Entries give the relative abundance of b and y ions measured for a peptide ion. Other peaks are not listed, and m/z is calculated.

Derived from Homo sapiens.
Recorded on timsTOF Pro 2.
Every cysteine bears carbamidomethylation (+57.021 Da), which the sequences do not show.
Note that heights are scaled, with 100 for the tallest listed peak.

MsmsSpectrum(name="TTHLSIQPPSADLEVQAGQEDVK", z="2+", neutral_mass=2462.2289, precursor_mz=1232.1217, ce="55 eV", peaks=[(540.2776, 100, "b5"), (675.3308, 62, "y6"), (781.4203, 89, "b7"), (874.4265, 69, "y8"), (1490.7485, 26, "b14")])

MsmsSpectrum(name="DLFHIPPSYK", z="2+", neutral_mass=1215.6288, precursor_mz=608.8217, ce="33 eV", peaks=[(494.2609, 30, "y4"), (513.2456, 100, "b4"), (591.3137, 52, "y5"), (626.3297, 38, "b5"), (704.3978, 34, "y6"), (841.4567, 23, "y7"), (907.4672, 29, "b8"), (988.5251, 29, "y8"), (1070.5305, 25, "b9")])

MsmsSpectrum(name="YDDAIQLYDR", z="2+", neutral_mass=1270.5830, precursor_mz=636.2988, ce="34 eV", peaks=[(279.0975, 38, "b2"), (290.1459, 18, "y2"), (394.1245, 62, "b3"), (453.2092, 24, "y3"), (465.1616, 26, "b4"), (566.2933, 28, "y4"), (578.2457, 11, "b5"), (694.3519, 100, "y5"), (706.3043, 13, "b6"), (807.4359, 62, "y6"), (878.4730, 50, "y7"), (993.5000, 38, "y8"), (1108.5270, 45, "y9")])

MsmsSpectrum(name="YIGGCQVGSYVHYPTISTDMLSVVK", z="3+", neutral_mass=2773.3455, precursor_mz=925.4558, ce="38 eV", peaks=[(661.3033, 100, "b12^2"), (676.4062, 47, "y6"), (742.8350, 61, "b13^2"), (795.9135, 25, "y14^2"), (835.3767, 68, "b8"), (892.4808, 32, "y8"), (922.4088, 37, "b9"), (979.5129, 42, "y9"), (999.0060, 29, "y18^2"), (1048.5403, 61, "y19^2"), (1085.4720, 27, "b10"), (1184.5405, 62, "b11"), (1221.0956, 83, "y22^2"), (1249.6063, 76, "y23^2")])

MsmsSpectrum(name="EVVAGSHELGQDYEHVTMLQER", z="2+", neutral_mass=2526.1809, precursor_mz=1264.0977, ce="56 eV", peaks=[(545.3042, 45, "y4"), (676.3447, 82, "y5"), (680.3362, 61, "b7"), (809.3788, 100, "b8"), (922.4629, 45, "b9"), (1013.5197, 40, "y8"), (1305.6256, 52, "y10"), (1385.6332, 29, "b13")])

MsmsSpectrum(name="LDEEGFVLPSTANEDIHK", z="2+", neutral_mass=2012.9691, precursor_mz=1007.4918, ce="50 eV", peaks=[(229.1183, 63, "b2"), (284.1717, 67, "y2"), (358.1609, 38, "b3"), (512.2827, 34, "y4"), (544.2249, 34, "b5"), (641.3253, 29, "y5"), (691.2933, 76, "b6"), (755.3682, 41, "y6"), (790.3618, 64, "b7"), (903.4458, 48, "b8"), (927.4531, 18, "y8"), (1000.4986, 65, "b9"), (1014.4850, 45, "y9"), (1111.5378, 100, "y10"), (1224.6219, 83, "y11"), (1259.6154, 42, "b12"), (1323.6903, 4, "y12"), (1527.7802, 28, "y14")])

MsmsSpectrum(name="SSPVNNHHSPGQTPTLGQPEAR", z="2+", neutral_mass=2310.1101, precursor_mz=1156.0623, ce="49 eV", peaks=[(472.2514, 51, "y4"), (600.3100, 29, "y5"), (657.3315, 31, "y6"), (871.4632, 7, "y8"), (873.3962, 100, "b8"), (968.5160, 66, "y9"), (1069.5636, 27, "y10")])

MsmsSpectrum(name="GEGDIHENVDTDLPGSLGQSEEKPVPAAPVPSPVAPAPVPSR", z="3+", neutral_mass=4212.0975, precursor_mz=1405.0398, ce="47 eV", peaks=[(359.2037, 46, "y3"), (609.2627, 43, "b6"), (626.3621, 61, "y6"), (723.4148, 36, "y7"), (738.3053, 49, "b7"), (794.4519, 29, "y8"), (852.3483, 52, "b8"), (951.4166, 25, "b9"), (967.5648, 58, "y20^2"), (990.5731, 69, "y10"), (1032.0861, 28, "y21^2"), (1066.4436, 79, "b10"), (1167.4913, 17, "b11"), (1174.6578, 48, "y12"), (1282.5182, 16, "b12"), (1302.6067, 43, "b25^2"), (1409.7585, 100, "y29^2"), (1422.1702, 30, "b28^2"), (1466.3005, 38, "y30^2"), (1631.8513, 24, "y33^2")])

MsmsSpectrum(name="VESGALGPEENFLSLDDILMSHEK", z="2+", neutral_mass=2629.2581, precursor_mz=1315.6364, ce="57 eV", peaks=[(413.2143, 77, "y3"), (500.2463, 78, "y4"), (557.2930, 84, "b6"), (614.3144, 44, "b7"), (631.2868, 99, "y5"), (744.3709, 68, "y6"), (840.4098, 69, "b9"), (857.4550, 100, "y7"), (969.4524, 50, "b10"), (972.4819, 45, "y8"), (1087.5088, 41, "y9"), (1287.6249, 47, "y11"), (1343.6478, 66, "b13"), (1661.8203, 59, "y14")])

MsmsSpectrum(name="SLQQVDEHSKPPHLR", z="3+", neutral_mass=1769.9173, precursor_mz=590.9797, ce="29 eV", peaks=[(288.2030, 43, "y2"), (310.1874, 24, "y5^2"), (329.1819, 40, "b3"), (417.7509, 100, "y7^2"), (425.2619, 56, "y3"), (457.2405, 73, "b4"), (522.3147, 45, "y4"), (550.8016, 38, "y9^2"), (608.3151, 75, "y10^2"), (619.3674, 50, "y5"), (657.8493, 45, "y11^2"), (721.8786, 32, "y12^2"), (747.4624, 46, "y6"), (785.9079, 61, "y13^2"), (834.4944, 25, "y7"), (971.5533, 28, "y8")])

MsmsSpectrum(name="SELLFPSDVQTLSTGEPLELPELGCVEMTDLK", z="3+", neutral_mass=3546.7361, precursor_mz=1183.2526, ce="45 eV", peaks=[(443.2500, 88, "b4"), (476.2715, 63, "y4"), (590.3184, 76, "b5"), (696.3309, 75, "y12^2"), (752.8729, 58, "y13^2"), (774.4033, 77, "b7"), (817.3942, 63, "y14^2"), (835.4230, 57, "y7"), (889.4302, 63, "b8"), (988.4986, 46, "b9"), (1015.4947, 27, "y18^2"), (1052.4751, 83, "y9"), (1109.5345, 51, "y20^2"), (1165.5592, 52, "y10"), (1166.0765, 95, "y21^2"), (1216.6003, 37, "y22^2"), (1217.6049, 28, "b11"), (1294.6018, 36, "y11"), (1330.6890, 44, "b12"), (1391.6545, 100, "y12"), (1417.7209, 21, "b13"), (1479.7197, 97, "y27^2"), (1504.7385, 50, "y13")])

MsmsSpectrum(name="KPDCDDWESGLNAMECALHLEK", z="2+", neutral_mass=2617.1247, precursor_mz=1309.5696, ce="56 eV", peaks=[(389.2395, 62, "y3"), (526.2984, 67, "y4"), (710.4196, 100, "y6"), (731.2665, 69, "b6"), (1133.4204, 54, "b9")])

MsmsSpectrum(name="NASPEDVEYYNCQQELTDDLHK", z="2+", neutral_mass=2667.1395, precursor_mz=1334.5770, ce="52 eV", peaks=[(614.2416, 84, "b6"), (728.3574, 62, "y6"), (841.4414, 35, "y7"), (1005.4160, 78, "b9"), (1168.4794, 100, "b10"), (1226.6012, 12, "y10")])

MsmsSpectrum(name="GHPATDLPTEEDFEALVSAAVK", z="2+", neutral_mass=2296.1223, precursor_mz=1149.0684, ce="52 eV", peaks=[(317.2183, 44, "y3"), (464.2252, 98, "b5"), (475.2875, 55, "y5"), (692.3362, 42, "b7"), (758.4771, 44, "y8"), (1148.5219, 65, "b11"), (1149.6150, 100, "y11"), (1605.8007, 26, "y15"), (1610.6969, 47, "b15")])